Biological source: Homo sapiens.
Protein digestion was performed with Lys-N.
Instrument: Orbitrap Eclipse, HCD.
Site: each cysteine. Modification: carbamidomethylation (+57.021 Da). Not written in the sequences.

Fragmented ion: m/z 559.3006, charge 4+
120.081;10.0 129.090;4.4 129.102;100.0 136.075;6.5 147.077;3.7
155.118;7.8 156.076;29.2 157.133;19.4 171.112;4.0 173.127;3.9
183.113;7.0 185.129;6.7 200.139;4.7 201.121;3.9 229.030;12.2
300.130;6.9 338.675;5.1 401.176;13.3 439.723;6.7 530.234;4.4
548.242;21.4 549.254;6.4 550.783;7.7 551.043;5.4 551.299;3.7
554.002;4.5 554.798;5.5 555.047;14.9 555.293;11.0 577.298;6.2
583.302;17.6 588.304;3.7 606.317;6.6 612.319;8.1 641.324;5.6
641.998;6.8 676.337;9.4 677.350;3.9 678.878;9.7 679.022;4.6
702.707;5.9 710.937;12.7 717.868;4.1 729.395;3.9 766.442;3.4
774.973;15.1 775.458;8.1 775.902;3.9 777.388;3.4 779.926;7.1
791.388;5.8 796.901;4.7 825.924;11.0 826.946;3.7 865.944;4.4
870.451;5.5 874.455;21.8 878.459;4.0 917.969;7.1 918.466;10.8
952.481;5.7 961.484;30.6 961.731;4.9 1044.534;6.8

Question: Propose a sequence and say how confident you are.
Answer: KAISSPTVSRLTDTTKFTGSH (secure)

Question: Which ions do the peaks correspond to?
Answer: imm(F) (120.081) | y1 (156.076) | internal-AI-CO (157.133) | internal-IS-CO (173.127) | b2-NH3 (183.113) | internal-AI (185.129) | b2 (200.139) | internal-IS (201.121) | y3 (300.130) | y6++ (338.675) | y4 (401.176) | y8++ (439.723) | y5-H2O (530.234) | y5 (548.242) | prec-H2O++++ (554.798) | prec-NH3++++ (555.047) | prec-NH3++++ isotope (555.293) | y16+++ (583.302) | y17+++ (612.319) | y18+++ (641.324) | y6 (676.337) | b13++ (678.878) | y19+++ (679.022) | y20+++ (702.707) | b14++ (729.395) | b8-H2O (766.442) | y7 (777.388) | b15++ (779.926) | y15++ (825.924) | y16-NH3++ (865.944) | y16++ (874.455) | y17++ (917.969) | y17++ isotope (918.466) | y18-H2O++ (952.481) | y18++ (961.484) | y20-H2O++ (1044.534)